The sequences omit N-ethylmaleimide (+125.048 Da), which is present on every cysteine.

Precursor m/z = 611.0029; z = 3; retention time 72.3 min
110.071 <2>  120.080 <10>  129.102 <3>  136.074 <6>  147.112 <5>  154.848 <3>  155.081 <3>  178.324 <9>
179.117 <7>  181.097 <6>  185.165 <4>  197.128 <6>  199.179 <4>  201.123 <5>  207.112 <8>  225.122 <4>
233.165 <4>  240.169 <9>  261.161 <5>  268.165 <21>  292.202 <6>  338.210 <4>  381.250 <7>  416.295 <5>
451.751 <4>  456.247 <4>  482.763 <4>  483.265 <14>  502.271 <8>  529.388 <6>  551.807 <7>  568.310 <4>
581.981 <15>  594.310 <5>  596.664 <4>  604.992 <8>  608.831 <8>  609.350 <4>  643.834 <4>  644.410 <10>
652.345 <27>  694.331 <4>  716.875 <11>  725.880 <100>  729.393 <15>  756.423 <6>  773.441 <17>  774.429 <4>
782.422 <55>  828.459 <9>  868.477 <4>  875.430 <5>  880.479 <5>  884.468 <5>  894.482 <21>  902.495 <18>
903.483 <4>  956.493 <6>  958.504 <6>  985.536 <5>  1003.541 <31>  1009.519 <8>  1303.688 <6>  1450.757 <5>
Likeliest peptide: AT(-18.01)LIFSNVTEEDILRK
Confidence: high
Modifications: dehydration on T2 | Formula: C82H135N21O26 | Precursor mass error: -1.0 ppm | Bond coverage: 14 of 15 | Observed mass: 1829.987 Da | Order not fixed by the main ion series: L14-R15
Peak annotations: 120.08: immonium F | 129.10: y1-H2O | 147.11: y1 | 155.08: b2 | 179.12: internal T(-18.01)L-H2O | 197.13: internal T(-18.01)L | 201.12: internal VT | 233.17: internal IF-CO | 240.17: a3 | 261.16: internal IF | 268.17: b3 | 381.25: b4 | 416.30: y3 | 451.75: y7++ | 502.27: y8++ | 529.39: y4 | 551.81: y9++ | 604.99: prec-H2O+++ | 608.83: y10++ | 643.83: y11-NH3++ | 644.41: y5 | 652.35: y11++ | 716.88: y12-H2O++ | 725.88: y12++ | 729.39: b7 | 756.42: y6-NH3 | 773.44: y6 | 782.42: y13++ | 828.46: b8 | 880.48: y15++ | 884.47: y7-H2O | 902.50: y7 | 985.54: y8-H2O | 1003.54: y8 | 1303.69: y11 | 1450.76: y12

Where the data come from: Species in the dataset: Yarrowia lipolytica and Rhodotorula toruloides. The sample: strain: IFO0880; material: cells; method: label-free data-dependent acquisition, Orbitrap Fusion Lumos. The proteins were cleaved with trypsin. Note that fragmentation was by HCD.